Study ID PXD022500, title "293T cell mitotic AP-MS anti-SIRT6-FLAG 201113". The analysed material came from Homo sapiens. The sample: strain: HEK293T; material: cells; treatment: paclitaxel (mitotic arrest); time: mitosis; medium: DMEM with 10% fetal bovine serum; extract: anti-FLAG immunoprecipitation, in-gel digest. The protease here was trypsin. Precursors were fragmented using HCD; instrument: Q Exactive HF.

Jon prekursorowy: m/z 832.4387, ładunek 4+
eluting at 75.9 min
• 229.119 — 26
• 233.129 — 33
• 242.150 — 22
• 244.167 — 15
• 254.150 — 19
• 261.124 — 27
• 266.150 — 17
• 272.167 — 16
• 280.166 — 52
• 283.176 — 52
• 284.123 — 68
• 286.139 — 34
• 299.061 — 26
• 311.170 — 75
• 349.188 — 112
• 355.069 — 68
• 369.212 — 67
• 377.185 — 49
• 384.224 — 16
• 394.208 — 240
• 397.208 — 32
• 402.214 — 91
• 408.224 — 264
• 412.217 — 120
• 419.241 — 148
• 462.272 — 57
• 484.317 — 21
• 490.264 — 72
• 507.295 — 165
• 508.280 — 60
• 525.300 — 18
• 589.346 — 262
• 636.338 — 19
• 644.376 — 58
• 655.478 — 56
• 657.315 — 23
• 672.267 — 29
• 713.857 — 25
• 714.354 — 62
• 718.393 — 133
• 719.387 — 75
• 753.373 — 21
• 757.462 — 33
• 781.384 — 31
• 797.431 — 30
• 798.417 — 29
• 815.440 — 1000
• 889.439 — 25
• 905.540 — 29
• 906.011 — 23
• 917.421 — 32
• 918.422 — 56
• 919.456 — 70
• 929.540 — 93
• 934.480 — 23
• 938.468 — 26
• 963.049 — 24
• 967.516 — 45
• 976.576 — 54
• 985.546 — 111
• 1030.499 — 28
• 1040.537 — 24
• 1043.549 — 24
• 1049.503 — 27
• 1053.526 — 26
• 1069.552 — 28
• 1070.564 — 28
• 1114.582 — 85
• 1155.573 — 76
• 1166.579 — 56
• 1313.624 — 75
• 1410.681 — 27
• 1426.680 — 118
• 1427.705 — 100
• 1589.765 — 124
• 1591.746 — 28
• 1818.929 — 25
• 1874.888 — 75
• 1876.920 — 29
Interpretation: (cam)-GPVTIPYPLFQSHVEDLYVEGLPEGIPFR
Probability: 0.40
Also possible: other [0.60]
Identified fragments: 815.44 [y7], 408.22 [y7^2+], 589.35 [y5], 394.21 [b4-H2O], 507.30 [b5-H2O], 419.24 [y3], 718.39 [y6], 412.22 [b4], 985.55 [y9], 402.21 [y3-NH3], 1114.58 [y10], 311.17 [b3], 919.46 [b16^2+], 284.12 [int PEG], 1166.58 [y20^2+], 283.18 [a3], 286.14 [int VEG], 233.13 [int PY-CO], 397.21 [int EGLP], 797.43 [b14^2+], 798.42 [y7-NH3], 261.12 [int PY], 229.12 [int VE], 525.30 [b5], 384.22 [a4]